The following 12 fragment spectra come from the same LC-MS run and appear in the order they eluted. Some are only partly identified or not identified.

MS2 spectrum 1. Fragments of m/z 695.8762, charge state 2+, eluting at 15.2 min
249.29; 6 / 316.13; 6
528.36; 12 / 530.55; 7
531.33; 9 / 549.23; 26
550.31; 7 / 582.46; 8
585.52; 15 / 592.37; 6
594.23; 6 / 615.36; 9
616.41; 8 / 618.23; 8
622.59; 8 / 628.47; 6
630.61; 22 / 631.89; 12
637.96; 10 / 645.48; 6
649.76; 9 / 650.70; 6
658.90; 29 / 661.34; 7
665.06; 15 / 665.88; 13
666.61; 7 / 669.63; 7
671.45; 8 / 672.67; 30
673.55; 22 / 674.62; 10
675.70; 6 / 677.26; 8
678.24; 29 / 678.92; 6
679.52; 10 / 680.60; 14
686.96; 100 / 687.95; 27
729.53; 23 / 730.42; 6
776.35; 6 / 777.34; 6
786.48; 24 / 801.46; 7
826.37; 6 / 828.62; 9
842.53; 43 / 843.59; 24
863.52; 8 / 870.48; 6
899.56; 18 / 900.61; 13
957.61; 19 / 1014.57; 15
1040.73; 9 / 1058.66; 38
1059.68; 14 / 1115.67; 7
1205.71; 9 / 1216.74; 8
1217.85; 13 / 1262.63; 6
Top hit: unknown

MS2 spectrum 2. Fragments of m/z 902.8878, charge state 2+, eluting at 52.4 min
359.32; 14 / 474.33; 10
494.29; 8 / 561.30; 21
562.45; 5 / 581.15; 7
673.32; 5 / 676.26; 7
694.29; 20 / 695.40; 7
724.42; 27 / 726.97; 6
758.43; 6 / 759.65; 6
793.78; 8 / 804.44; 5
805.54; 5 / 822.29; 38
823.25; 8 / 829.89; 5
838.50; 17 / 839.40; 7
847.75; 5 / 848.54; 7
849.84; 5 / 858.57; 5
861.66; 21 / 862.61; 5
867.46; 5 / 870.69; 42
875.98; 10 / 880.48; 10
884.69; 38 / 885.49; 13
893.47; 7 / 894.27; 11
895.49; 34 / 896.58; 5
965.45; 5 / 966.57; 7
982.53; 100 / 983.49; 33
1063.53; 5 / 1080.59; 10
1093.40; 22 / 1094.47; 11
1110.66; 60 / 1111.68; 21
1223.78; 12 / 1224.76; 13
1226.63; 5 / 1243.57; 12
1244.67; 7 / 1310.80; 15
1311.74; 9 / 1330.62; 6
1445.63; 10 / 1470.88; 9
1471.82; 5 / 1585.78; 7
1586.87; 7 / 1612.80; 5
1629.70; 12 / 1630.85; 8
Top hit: M(+15.99)ADC(+57.02)SLQSGNYSDAIR as its M+1 isotope - secure, 99%
PTMs: oxidation on M1 and carbamidomethylation on C4
Peak identities:
359.32	y3
474.33	y4
494.29	b4
561.30	y5
562.45	y5 isotope
581.15	b5
676.26	b6-H2O
694.29	b6
695.40	b6 isotope
724.42	y6
726.97	y13-H2O++
793.78	y14++
804.44	b7-H2O
822.29	b7
823.25	b7 isotope
838.50	y7
839.40	y7 isotope
893.47	precursor-H2O++
894.27	precursor-NH3++
895.49	y8
896.58	y8 isotope
965.45	y9-NH3
966.57	b9
982.53	y9
983.49	y9 isotope
1063.53	b10-NH3
1080.59	b10
1110.66	y10
1111.68	y10 isotope
1223.78	y11
1226.63	b11-NH3
1243.57	b11
1244.67	b11 isotope
1310.80	y12
1311.74	y12 isotope
1330.62	b12
1445.63	b13
1470.88	y13
1471.82	y13 isotope
1585.78	y14
1586.87	y14 isotope
1612.80	b15-NH3
1629.70	b15
1630.85	b15 isotope

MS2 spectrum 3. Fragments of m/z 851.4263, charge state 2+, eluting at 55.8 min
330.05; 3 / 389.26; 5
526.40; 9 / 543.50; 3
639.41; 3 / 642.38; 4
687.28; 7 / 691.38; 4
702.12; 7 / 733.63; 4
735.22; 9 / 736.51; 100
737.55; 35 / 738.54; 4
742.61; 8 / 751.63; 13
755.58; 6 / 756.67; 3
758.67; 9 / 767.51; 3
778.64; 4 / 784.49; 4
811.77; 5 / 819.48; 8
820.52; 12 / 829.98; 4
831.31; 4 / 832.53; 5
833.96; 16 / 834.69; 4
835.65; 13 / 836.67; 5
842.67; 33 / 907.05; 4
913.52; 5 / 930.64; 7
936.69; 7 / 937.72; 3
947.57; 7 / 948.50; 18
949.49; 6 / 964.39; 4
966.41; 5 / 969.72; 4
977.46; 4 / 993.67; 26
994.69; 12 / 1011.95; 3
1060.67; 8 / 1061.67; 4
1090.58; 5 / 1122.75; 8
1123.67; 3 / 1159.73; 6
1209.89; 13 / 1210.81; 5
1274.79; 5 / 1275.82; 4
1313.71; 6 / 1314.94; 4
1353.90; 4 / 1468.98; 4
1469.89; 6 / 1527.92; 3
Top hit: AEQ(+0.98)YSEGTVPLHTLR - probable, 90%
PTMs: deamidation on Q3
Peak identities:
389.26	y3
526.40	y4
639.41	y5
691.38	b6-H2O
736.51	y6
737.55	y6 isotope
751.63	y13++
835.65	y7
836.67	y7 isotope
842.67	precursor-H2O++
936.69	y8
937.72	y8 isotope
948.50	b9-H2O
966.41	b9
993.67	y9
994.69	y9 isotope
1122.75	y10
1123.67	y10 isotope
1209.89	y11
1210.81	y11 isotope
1313.71	b12
1527.92	b14

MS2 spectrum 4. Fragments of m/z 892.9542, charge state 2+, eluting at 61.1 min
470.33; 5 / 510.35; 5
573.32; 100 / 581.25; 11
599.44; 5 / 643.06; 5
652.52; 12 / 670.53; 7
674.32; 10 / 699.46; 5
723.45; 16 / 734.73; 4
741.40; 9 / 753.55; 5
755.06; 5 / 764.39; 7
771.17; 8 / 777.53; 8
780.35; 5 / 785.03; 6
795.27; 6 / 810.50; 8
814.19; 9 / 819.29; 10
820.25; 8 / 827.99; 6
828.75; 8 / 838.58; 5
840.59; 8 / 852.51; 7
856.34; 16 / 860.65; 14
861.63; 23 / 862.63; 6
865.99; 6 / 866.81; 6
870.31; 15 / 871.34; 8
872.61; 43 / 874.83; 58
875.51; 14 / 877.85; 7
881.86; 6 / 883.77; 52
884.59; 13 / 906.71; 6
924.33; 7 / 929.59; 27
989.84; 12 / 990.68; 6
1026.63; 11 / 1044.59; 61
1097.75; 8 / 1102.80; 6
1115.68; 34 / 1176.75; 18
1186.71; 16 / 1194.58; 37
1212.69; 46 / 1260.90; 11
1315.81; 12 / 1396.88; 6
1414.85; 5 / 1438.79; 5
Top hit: ASIVVEAAN(+0.98)GPTTPEATR - secure, 99%
PTMs: deamidation on N9
Peak identities:
470.33	b5
573.32	y5
599.44	b6
652.52	b7-H2O
670.53	b7
674.32	y6
723.45	b8-H2O
741.40	b8
814.19	y16++
838.58	b9-H2O
872.61	y8
883.77	precursor-H2O++
929.59	y9
1026.63	y10-H2O
1044.59	y10
1097.75	y11-H2O
1115.68	y11
1186.71	y12
1212.69	b13
1315.81	y13
1396.88	y14-H2O
1414.85	y14
1438.79	b15

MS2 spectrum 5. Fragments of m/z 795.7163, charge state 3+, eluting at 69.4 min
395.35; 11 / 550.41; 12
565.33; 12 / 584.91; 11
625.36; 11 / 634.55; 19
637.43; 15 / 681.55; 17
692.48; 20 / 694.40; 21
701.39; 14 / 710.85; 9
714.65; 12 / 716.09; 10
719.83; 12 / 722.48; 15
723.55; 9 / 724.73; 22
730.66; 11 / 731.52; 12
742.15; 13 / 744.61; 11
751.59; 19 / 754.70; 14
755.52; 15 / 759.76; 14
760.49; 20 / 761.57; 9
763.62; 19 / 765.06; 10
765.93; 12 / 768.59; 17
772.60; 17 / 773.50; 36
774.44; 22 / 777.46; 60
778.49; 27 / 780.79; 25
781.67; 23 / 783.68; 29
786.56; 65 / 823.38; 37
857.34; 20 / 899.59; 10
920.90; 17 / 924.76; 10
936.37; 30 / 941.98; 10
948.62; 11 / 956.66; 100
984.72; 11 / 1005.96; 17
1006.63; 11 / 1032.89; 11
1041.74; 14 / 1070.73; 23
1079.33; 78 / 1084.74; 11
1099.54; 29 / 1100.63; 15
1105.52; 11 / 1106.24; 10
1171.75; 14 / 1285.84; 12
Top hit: NIPTSKEETVSVYLEEM(+15.99)DQR as its M+1 isotope - secure, 99%
PTMs: oxidation on M17
Peak identities:
550.41	b10++ or y8++
565.33	y4
634.55	b12-H2O++ or y10-H2O++
694.40	y5
716.09	b13-H2O++
772.60	b14-H2O++
823.38	y6
899.59	b8
936.37	y7
1041.74	b18++
1079.33	y18++
1099.54	y8 or b10
1105.52	b19++
1285.84	b12 or y10

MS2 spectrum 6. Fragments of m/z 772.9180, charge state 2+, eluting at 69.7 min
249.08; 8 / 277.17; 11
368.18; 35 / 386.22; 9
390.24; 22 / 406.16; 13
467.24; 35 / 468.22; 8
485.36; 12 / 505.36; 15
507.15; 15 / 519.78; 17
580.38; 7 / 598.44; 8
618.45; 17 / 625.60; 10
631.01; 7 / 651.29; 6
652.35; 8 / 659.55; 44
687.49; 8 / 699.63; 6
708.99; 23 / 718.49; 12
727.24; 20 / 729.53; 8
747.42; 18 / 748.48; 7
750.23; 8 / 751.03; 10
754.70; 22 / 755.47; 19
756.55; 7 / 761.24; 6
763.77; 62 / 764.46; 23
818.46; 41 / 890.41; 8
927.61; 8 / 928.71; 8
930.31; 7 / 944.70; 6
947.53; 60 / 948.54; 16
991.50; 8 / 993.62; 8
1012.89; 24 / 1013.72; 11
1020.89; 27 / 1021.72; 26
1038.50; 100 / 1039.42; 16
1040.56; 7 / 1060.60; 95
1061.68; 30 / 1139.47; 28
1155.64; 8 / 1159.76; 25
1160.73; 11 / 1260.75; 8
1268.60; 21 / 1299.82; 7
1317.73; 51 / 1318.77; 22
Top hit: (+57.02)-AVGTVIEAELDKSR - favoured, 75%
Peak identities:
368.18	b4-H2O
386.22	b4
390.24	y3
467.24	b5-H2O
468.22	b5-H2O isotope
485.36	b5
505.36	y4
598.44	b6
618.45	y5
631.01	y11++
659.55	y12++
708.99	y13++
729.53	y6-H2O
747.42	y6
748.48	y6 isotope
763.77	precursor-H2O++
818.46	y7
927.61	b9
947.53	y8
948.54	y8 isotope
1040.56	b10
1060.60	y9
1061.68	y9 isotope
1155.64	b11
1159.76	y10
1160.73	y10 isotope
1260.75	y11
1299.82	y12-H2O
1317.73	y12
1318.77	y12 isotope

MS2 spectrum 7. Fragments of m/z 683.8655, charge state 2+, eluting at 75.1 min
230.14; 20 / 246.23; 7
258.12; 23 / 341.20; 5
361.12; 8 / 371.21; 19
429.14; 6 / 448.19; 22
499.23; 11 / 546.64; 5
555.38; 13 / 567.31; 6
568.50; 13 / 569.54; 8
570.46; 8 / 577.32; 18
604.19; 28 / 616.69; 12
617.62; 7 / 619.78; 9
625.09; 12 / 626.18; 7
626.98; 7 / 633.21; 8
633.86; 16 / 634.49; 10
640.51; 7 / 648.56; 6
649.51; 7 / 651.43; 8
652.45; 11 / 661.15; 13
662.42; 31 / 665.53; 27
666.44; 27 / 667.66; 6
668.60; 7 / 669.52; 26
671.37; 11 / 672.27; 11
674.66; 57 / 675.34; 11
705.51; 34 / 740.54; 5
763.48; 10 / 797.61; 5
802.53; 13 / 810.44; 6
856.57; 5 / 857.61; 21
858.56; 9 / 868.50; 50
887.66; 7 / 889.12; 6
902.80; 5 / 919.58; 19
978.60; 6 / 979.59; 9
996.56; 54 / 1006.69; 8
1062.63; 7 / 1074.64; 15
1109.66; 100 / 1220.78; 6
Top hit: (+57.02)-SIIQYTGVSDVK - uncertain, 60%
Peak identities:
230.14	a2
246.23	y2
258.12	b2
361.12	y3
371.21	b3
448.19	y4
499.23	b4
555.38	y10++
604.19	y6
634.49	a5
662.42	b5
674.66	precursor-H2O++
705.51	y7
763.48	b6
802.53	b7-H2O
868.50	y8
919.58	b8
979.59	y9-NH3
996.56	y9
1006.69	b9
1109.66	y10
1220.78	b11

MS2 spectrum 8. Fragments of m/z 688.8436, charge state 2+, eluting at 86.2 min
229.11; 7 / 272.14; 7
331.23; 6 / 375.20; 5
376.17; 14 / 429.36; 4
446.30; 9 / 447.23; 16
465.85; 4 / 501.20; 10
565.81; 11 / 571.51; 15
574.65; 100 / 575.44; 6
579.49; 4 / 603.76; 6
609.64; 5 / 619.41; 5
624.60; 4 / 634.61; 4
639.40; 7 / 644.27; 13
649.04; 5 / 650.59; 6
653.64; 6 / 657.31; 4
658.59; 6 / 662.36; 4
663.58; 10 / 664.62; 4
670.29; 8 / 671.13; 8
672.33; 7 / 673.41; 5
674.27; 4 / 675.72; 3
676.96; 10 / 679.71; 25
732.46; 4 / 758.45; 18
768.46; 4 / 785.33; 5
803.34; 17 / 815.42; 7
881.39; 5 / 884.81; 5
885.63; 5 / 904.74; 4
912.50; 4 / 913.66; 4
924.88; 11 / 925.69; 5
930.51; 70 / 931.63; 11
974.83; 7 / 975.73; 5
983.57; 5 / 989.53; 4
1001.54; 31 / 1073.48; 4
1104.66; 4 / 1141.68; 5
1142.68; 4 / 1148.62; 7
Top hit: DIFAN(+0.98)GAIQAAER - secure, 99%
PTMs: deamidation on N5
Peak identities:
229.11	b2
375.20	y3
376.17	b3
446.30	y4
447.23	b4
465.85	y9++
501.20	y10++
565.81	y11-H2O++
574.65	y11++
619.41	b6
662.36	a7
670.29	y6-NH3
679.71	precursor-H2O++
758.45	y7
785.33	b8-H2O
803.34	b8
815.42	y8
912.50	y9-H2O
930.51	y9
931.63	y9 isotope
983.57	y10-H2O
1001.54	y10
1073.48	b11
1148.62	y11

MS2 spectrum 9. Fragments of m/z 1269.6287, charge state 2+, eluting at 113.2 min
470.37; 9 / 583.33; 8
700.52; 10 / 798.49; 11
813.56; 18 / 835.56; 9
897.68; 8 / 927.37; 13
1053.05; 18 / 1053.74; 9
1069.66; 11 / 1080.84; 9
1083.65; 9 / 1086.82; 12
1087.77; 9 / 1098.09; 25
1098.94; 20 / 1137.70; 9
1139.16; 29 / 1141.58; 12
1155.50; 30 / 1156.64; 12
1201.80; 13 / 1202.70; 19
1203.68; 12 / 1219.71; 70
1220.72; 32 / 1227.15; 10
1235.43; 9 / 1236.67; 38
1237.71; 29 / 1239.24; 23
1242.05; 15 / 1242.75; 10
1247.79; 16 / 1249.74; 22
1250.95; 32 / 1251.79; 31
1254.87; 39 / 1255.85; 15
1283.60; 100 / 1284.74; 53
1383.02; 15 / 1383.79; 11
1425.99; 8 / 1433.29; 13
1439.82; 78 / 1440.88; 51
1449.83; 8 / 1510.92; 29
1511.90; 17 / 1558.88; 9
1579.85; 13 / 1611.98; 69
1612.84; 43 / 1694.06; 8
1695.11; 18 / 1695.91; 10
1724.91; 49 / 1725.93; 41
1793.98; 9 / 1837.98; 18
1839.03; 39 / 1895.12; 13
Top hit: VSN(+0.98)GDLIIITAGVPTGETGTTNM(+15.99)MK as its M+1 isotope - probable, 90%
PTMs: deamidation on N3 and oxidation on M23
Peak identities:
700.52	b7
798.49	y7
813.56	b8
1080.84	b11-H2O
1137.70	b12-H2O
1219.71	y24++
1254.87	b13
1255.85	b13 isotope
1283.60	y12
1284.74	y12 isotope
1383.02	y13
1439.82	y14
1440.88	y14 isotope
1510.92	y15
1511.90	y15 isotope
1611.98	y16
1612.84	y16 isotope
1724.91	y17
1725.93	y17 isotope
1837.98	y18

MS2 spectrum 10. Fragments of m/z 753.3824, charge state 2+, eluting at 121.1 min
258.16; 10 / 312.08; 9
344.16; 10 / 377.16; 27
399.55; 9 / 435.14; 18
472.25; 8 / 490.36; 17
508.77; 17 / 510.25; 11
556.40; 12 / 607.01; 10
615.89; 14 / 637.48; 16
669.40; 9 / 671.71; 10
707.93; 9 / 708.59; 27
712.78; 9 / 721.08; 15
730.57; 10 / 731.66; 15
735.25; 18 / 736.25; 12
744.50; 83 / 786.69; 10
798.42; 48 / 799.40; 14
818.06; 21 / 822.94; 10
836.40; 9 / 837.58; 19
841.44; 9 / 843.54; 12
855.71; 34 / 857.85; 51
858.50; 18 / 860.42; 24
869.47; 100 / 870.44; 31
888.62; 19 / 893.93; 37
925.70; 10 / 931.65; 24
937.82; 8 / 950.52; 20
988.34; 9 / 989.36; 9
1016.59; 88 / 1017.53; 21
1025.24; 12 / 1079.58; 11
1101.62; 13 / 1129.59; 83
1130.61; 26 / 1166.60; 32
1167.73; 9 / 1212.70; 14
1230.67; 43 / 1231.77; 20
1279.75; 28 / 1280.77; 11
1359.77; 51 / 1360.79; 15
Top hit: unassigned

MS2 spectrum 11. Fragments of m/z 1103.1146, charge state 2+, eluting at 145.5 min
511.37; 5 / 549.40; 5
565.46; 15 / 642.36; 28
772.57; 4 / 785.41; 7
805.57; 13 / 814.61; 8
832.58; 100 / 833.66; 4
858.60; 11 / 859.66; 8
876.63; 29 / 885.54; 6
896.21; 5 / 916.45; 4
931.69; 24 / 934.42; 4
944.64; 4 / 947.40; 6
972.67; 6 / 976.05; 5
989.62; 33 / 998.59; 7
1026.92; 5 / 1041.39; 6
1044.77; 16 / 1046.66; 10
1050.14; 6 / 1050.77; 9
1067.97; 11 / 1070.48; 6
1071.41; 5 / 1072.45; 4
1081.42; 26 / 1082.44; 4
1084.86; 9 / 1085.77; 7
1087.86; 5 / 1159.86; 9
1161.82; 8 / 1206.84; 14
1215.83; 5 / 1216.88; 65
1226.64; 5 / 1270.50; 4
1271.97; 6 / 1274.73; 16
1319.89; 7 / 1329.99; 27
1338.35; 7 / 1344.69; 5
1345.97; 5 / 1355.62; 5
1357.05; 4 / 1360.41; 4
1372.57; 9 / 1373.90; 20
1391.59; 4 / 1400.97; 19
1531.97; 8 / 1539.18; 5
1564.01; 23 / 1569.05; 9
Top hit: (+26.02)-TSISNIYAIGDIVPGLPLAHK - probable, 85%
PTMs: an acetaldehyde adduct on the N-terminus
Peak identities:
511.37	b5-H2O
565.46	y5
642.36	b6
805.57	b7
814.61	y8-H2O
832.58	y8
833.66	y8 isotope
858.60	b8-H2O
876.63	b8
896.21	y17++
931.69	y9
972.67	b9-NH3
989.62	b9
1044.77	y10
1046.66	b10
1159.86	y11
1161.82	b11
1216.88	y12
1274.73	b12
1329.99	y13
1373.90	b13
1400.97	y14
1564.01	y15

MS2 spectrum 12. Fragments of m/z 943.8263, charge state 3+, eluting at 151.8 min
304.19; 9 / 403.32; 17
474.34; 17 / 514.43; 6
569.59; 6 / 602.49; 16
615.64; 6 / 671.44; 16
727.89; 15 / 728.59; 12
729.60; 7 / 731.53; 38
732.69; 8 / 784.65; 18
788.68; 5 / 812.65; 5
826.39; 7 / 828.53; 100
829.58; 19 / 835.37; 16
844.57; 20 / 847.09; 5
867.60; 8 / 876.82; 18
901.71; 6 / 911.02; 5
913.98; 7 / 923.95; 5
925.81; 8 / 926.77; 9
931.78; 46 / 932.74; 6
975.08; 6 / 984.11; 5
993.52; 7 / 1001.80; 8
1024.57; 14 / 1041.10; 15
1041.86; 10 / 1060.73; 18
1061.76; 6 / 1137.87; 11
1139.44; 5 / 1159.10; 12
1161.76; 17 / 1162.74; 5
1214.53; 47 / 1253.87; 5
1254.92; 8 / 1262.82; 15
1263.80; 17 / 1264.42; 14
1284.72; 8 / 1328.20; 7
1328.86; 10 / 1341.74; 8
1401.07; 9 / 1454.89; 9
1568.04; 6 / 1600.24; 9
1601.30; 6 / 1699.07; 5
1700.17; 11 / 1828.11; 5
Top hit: (+57.02)-VNDQTNVPVIFGILTTESIEQAVER - uncertain, 60% or VND(+57.02)QTNVPVIFGILTTESIEQAVER - outside chance, 5%
The site of the modification is ambiguous.
Peak identities, taking the likeliest candidate:
304.19	y2
403.32	y3
474.34	y4
514.43	b4
569.59	b10++
602.49	y5
615.64	b5
671.44	b12++
727.89	b13++
731.53	y6
732.69	y6 isotope
784.65	b14++
828.53	b7
829.58	b7 isotope
835.37	b15++
844.57	y7
847.09	y15++
876.82	b16-H2O++
925.81	b8
931.78	y8
932.74	y8 isotope
1001.80	y18++
1024.57	b9
1041.10	b19-H2O++
1060.73	y9
1061.76	y9 isotope
1137.87	b10
1159.10	y21++
1161.76	y10
1162.74	y10 isotope
1214.53	b22++
1254.92	b23-H2O++
1262.82	y11
1263.80	b23++
1284.72	b11
1341.74	b12
1454.89	b13
1568.04	b14

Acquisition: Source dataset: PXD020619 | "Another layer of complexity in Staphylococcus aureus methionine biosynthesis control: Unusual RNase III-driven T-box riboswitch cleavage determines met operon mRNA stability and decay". The biological material was derived from Staphylococcus aureus subsp. aureus str. Newman. Glass-bead lysis, TCEP reduction, iodoacetamide alkylation, tryptic in-solution digest, C18 ZipTip desalting; nanoLC (20 cm C18, 180 min acetonitrile gradient) on Orbitrap Elite/Velos Pro, full scan at 60,000 resolution, top-20 CID MS/MS in ion trap. The sample: strain: Newman; material: cells; medium: chemically defined medium without methionine; treatment: methionine addition after methionine deprivation; dose: 10 mM methionine; time: 60 min after methionine addition; method: Orbitrap Elite, label-free. The protein sample was treated with trypsin for digestion. Fragmentation type: CID. MS2 resolution: low (0.5 m/z tolerance).